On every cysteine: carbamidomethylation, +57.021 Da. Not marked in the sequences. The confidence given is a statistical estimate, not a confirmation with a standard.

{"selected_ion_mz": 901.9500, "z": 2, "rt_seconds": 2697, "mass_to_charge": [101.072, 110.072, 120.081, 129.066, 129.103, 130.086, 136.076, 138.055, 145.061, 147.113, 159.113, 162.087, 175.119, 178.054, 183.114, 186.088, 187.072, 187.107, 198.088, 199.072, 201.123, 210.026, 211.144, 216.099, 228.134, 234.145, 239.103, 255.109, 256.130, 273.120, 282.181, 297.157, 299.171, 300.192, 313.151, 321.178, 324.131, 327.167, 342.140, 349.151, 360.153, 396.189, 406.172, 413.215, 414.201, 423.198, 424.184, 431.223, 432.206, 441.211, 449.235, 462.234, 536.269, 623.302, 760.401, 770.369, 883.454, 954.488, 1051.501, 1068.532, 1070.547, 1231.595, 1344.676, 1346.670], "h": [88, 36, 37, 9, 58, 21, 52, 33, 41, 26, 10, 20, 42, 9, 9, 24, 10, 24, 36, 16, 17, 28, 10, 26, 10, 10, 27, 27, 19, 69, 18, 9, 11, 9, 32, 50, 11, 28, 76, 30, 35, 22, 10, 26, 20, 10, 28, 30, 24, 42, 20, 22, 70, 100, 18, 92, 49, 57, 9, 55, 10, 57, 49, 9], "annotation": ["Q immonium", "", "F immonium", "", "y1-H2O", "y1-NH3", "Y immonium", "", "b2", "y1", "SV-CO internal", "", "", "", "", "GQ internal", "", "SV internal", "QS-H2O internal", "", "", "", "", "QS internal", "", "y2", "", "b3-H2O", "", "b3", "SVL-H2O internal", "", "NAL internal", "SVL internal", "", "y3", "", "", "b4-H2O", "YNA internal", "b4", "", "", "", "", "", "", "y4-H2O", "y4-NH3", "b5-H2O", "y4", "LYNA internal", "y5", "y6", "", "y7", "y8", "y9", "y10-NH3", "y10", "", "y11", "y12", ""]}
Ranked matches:
  SGQSVLYNALFSSQSSK (0.99)
Chemical formula: C78H123N21O28; Monoisotopic mass: 1801.8846 Da; Precursor error: +0.4 ppm; Observed mass: 1801.885 Da

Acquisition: The sample comes from Homo sapiens. Sample conditions: material: ejaculated spermatozoa. Digestion protease: trypsin. The data were collected using HCD fragmentation.